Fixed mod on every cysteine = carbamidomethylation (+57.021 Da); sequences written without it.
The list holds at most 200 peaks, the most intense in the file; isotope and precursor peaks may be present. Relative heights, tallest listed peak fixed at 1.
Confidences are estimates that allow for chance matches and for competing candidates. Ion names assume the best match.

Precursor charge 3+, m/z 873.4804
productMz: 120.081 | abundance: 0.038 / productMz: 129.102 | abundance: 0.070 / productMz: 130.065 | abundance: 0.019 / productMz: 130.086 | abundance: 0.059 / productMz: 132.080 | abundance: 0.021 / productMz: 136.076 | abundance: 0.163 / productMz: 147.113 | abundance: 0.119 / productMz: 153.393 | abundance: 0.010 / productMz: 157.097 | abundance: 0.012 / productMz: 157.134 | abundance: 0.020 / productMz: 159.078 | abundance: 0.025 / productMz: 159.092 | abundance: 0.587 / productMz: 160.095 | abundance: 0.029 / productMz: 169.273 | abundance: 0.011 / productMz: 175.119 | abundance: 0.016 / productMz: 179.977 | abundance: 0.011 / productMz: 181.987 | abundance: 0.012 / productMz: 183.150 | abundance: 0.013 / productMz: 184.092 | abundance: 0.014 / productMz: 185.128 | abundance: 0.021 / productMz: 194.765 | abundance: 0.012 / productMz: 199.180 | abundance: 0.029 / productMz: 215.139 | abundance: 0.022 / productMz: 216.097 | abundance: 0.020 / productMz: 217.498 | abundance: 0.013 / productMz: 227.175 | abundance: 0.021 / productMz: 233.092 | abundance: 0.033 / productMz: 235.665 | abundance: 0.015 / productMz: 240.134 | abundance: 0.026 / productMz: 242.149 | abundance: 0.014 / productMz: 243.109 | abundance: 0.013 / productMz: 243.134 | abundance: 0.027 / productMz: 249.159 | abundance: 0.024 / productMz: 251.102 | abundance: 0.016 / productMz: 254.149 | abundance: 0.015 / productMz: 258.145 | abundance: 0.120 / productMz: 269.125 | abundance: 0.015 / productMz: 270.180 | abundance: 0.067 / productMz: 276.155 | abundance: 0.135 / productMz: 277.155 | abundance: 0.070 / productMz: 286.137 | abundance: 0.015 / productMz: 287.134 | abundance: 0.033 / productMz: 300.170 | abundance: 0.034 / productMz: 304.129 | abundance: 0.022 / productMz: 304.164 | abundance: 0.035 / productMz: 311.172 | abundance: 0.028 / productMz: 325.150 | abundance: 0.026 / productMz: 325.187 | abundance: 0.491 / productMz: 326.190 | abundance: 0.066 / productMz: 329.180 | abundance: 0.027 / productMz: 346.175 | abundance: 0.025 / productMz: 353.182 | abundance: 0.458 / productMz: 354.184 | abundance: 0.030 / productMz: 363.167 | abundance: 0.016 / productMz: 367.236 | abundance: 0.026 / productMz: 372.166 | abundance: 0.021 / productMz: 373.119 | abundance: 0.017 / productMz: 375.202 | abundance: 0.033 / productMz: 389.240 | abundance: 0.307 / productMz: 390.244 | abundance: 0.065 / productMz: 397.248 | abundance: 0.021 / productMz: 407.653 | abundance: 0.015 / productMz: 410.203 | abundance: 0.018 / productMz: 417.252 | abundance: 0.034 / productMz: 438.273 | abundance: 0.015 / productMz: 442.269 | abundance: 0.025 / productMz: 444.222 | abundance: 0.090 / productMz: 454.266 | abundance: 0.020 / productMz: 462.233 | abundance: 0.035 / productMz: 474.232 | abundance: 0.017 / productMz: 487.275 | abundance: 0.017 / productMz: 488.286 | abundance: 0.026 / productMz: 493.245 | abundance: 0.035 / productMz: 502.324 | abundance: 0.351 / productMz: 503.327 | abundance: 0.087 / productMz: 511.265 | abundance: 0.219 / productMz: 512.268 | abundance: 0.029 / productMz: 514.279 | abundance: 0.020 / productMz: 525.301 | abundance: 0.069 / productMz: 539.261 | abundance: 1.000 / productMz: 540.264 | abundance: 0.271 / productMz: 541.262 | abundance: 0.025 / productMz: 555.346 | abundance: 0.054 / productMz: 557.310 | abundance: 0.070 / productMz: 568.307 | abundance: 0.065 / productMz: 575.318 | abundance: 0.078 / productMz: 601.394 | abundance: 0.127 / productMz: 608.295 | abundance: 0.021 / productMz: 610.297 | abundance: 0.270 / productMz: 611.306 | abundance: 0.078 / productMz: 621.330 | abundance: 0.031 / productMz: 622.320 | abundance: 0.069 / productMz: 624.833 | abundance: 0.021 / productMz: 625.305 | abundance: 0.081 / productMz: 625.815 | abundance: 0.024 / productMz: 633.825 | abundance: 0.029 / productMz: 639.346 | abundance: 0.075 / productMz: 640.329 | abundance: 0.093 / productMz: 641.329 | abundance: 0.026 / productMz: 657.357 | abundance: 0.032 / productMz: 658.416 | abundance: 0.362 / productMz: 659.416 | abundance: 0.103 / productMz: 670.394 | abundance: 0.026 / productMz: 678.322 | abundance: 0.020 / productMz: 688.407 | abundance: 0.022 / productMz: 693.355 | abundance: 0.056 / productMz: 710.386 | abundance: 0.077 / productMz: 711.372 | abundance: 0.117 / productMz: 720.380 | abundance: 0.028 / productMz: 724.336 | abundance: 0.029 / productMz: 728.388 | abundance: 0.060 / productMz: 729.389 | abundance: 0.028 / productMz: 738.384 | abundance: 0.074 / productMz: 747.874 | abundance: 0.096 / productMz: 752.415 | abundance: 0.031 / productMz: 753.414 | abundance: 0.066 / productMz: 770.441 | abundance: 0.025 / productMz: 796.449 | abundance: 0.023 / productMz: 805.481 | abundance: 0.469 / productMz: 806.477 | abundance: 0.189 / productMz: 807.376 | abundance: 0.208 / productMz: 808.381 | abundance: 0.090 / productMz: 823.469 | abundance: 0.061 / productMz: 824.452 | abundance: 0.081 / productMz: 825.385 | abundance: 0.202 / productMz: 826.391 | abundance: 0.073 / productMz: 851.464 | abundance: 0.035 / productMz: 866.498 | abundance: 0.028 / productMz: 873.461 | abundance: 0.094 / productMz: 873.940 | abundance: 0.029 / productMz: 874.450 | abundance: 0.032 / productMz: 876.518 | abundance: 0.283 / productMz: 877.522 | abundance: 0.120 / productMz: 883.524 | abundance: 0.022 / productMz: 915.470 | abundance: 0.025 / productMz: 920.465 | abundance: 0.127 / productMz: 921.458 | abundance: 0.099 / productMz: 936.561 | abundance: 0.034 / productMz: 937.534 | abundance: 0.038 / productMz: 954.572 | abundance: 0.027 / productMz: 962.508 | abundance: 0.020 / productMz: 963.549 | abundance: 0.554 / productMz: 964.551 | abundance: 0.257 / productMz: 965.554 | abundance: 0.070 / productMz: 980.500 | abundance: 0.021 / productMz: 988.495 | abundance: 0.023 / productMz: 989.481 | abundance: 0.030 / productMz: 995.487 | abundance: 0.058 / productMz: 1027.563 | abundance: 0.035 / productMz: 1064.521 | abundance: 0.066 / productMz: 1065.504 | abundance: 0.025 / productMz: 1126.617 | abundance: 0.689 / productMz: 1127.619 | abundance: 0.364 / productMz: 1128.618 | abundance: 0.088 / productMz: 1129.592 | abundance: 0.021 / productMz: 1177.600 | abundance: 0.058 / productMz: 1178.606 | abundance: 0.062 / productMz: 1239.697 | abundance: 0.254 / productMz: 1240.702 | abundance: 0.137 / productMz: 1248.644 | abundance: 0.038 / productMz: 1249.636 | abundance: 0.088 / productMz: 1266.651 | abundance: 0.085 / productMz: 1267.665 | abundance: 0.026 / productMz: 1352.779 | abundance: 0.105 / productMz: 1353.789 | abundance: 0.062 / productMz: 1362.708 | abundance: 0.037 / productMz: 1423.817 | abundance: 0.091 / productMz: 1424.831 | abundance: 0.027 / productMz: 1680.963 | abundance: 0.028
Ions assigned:
ion	m/z
imm(F)	120.08
y1-18	129.10
y1-17	130.09
imm(Y)	136.08
y1	147.11
internal-GV	157.10
internal-AL-28	157.13
imm(W)	159.09
imm(W) M+1	160.10
internal-AL	185.13
internal-LL-28	199.18
internal-TL	215.14
internal-NT	216.10
internal-LL	227.18
internal-YS-18	233.09
internal-GAL	242.15
internal-IE	243.13
internal-LY-28	249.16
internal-YS	251.10
y2-18	258.15
internal-ANT-18	269.13
internal-GVI	270.18
y2	276.16
internal-LY	277.16
internal-ANT	287.13
internal-LW	300.17
internal-FGV	304.16
internal-NTL-18	311.17
a4	325.19
a4 M+1	326.19
internal-NTL	329.18
b4	353.18
b4 M+1	354.18
internal-SAFG	363.17
internal-WAN	372.17
internal-AFGV	375.20
y3	389.24
y3 M+1	390.24
internal-FGVI	417.25
y4	502.32
y4 M+1	503.33
a5	511.27
a5 M+1	512.27
b5	539.26
b5 M+1	540.26
y5	601.39
b6	610.30
b6 M+1	611.31
y6	658.42
y6 M+1	659.42
b7	724.34
y7	805.48
b8-18	807.38
b8-18 M+1	808.38
b8	825.39
b8 M+1	826.39
y8	876.52
y8 M+1	877.52
b9-18	920.47
y9	963.55
y9 M+1	964.55
y9 M+2	965.55
b10	995.49
b11-18	1064.52
b11-17	1065.50
y10	1126.62
y10 M+1	1127.62
y10 M+2	1128.62
b12-18	1177.60
b12-18 M+1	1178.61
y11	1239.70
y11 M+1	1240.70
b13-18	1248.64
b13	1266.65
b13 M+1	1267.67
y12	1352.78
y12 M+1	1353.79
b14-17	1362.71
y13	1423.82
y13 M+1	1424.83
y16	1680.96
Top candidate: (pyro)-QGALWANTLGSLALLYSAFGVIIEK [confident]
Calculated mass: 2617.4156 Da
Precursor mass error: +1.4 ppm
Order not shown by the fragments: Q1-L4, S11-L12

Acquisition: Sample species: Homo sapiens. Protease for the digest: trypsin. The data were collected using HCD fragmentation.